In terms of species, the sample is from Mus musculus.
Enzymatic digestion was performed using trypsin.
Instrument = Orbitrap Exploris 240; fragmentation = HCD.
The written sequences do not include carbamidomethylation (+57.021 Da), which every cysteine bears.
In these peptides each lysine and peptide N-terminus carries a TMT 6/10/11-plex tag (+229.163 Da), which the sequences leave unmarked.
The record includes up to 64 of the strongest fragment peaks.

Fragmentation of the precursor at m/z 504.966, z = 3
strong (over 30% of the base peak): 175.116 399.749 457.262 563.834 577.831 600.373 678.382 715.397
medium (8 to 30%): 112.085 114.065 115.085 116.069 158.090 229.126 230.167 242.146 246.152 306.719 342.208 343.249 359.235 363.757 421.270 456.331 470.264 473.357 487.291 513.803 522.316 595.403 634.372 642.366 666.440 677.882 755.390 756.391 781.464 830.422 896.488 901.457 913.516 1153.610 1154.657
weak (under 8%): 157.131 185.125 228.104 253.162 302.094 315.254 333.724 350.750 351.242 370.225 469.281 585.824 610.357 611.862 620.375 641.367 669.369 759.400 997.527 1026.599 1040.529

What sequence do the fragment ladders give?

With m/z 504.966 and charge 3+, the precursor has a neutral mass of 1511.876 Da.

y ladder (C-terminus first), start = water + proton (19.018):
y1 175.116: +156.098 = R
y2 246.152: +71.036 = A
y3 359.235: +113.083 = L/I
y4 487.291: +128.056 = Q
y5 600.373: +113.082 = L/I
y6 715.397: +115.024 = D
y7 830.422: +115.025 = D
y8 901.457: +71.035 = A
How far from the last y ion to MH+? 611.43 = a gap, not read here

b series, N-terminal residue first, counted from a proton (1.007):
b1 343.249: +342.242 = L/I with the terminal +229.16
b2 456.331: +113.082 = L/I
b? 913.516: +457.185 = a gap, not read here
b? 1026.599: +113.083 = L/I
b? 1154.657: +128.058 = Q
Interval from the last b ion to the full peptide (MH+ less H2O): 340.22 = a gap, not read here

Joining the ladders at b 456.331 and y 901.457: 156.10 = R

Peptide match LLRADDLQLAR; calc. mass 1511.899 Da. The mass differences alone cannot distinguish L from I.

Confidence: confident, 99%
Annotated peaks: imm. R-NH3 (112.085), LA-CO internal (157.131), y1-NH3 (158.090), y1 (175.116), LA internal (185.125), y2-NH3 (229.126), intact tag (230.167), LQ internal (242.146), y2 (246.152), ADD internal (302.094), b3^2 (306.719), a1 (315.254), b4-NH3^2 (333.724), y3-NH3 (342.208), b1 (343.249), y3 (359.235), b5^2 (399.749), b2 (456.331), b6^2 (457.262), y4-H2O (469.281), y4-NH3 (470.264), y4 (487.291), b7^2 (513.803), b8^2 (577.831), y10^2 (585.824), b3-NH3 (595.403), y5 (600.373), b9^2 (634.372), b4-NH3 (666.440), y6 (715.397), b5-NH3 (781.464), y7 (830.422), b6-NH3 (896.488), y8 (901.457), b6 (913.516), b7 (1026.599), y9-NH3 (1040.529), y10-NH3 (1153.610), b8 (1154.657)